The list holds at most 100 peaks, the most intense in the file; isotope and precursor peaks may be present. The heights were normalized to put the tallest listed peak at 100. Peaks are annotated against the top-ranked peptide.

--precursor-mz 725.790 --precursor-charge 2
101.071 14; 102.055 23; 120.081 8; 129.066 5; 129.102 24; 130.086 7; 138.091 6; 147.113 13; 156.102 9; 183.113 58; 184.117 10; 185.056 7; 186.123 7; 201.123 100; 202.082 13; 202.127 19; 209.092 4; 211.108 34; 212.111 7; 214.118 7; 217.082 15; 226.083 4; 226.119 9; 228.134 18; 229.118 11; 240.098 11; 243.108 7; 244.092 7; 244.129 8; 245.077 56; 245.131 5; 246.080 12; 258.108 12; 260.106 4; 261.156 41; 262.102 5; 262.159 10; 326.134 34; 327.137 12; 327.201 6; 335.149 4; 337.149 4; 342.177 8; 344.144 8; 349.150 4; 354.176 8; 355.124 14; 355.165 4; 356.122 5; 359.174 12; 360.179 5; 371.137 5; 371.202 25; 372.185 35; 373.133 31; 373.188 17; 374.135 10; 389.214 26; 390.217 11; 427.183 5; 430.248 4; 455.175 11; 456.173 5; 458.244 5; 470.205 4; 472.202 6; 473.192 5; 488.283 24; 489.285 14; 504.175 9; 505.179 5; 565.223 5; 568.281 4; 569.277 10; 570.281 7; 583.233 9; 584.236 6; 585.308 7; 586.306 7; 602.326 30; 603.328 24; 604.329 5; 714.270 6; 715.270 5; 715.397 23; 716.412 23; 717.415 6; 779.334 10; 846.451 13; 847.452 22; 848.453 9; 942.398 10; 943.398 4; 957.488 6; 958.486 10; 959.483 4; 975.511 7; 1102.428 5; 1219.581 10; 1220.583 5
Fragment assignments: 335.149 y2, 779.334 y6, 942.398 y7, 1102.428 y8, 202.082 b2, 349.150 b3, 185.056 b2-NH3, 102.055 imm(E), 120.081 imm(F), 943.398 y7 13C
Possible peptides:
1) SNFC[Carbamidomethyl]YSVEEC[Carbamidomethyl]R	strong, 90%
PTMs: carbamidomethylation on C4 and carbamidomethylation on C10
Chemical formula: C59H87N17O22S2
Backbone bonds with an ion: 5 of 10
Neutral mass: 1449.565 Da

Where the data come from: Source organism: Ovis aries. Sample conditions: strain: hair sheep. Protease used: trypsin. What were the spectra measured on? Q Exactive Plus.